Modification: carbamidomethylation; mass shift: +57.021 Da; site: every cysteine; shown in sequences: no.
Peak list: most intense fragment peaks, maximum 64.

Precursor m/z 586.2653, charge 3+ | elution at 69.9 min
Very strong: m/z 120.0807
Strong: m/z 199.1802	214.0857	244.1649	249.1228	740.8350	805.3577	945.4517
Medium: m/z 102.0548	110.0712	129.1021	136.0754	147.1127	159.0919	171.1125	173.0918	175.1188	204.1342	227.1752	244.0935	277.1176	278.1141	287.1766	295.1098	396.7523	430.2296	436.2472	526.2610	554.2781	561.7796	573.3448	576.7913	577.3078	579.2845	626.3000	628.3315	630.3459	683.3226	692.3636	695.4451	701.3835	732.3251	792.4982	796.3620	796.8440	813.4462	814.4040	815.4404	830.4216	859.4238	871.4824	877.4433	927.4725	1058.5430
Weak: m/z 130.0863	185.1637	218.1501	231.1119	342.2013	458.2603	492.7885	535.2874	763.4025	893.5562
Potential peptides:
1. FEDNEATFDDLRER (prob. 0.99)
Mods: none
Elemental formula: C74H109N21O29
Theoretical neutral mass: 1755.7700 Da
Backbone bonds with an ion: 8 of 13
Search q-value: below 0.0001
Neutral mass: 1755.774 Da
Peak annotations:
- 102.0548: Imm-E
- 120.0807: Imm-F
- 175.1188: y1
- 249.1228: a2
- 277.1176: b2
- 287.1766: y4^2+
- 526.2610: y8^2+
- 561.7796: y9^2+
- 573.3448: y4
- 626.3000: y10^2+
- 683.3226: y11^2+
- 732.3251: y12-17^2+
- 740.8350: y12^2+
- 796.8440: y13-17^2+
- 805.3577: y13^2+
Likely co-fragmented peptide: LIDEASLPDAK, charge 2, m/z 586.31; its peaks: y1 147.1127, y2 218.1501, b2 227.1752, b3 342.2013, y4 430.2296, y6 630.3459, y7 701.3835, y8 830.4216, y9 945.4517

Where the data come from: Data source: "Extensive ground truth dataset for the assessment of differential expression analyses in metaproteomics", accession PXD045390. Enzymatic digestion was performed using trypsin. MS2 spectra: HCD, acquired on Orbitrap Exploris 480.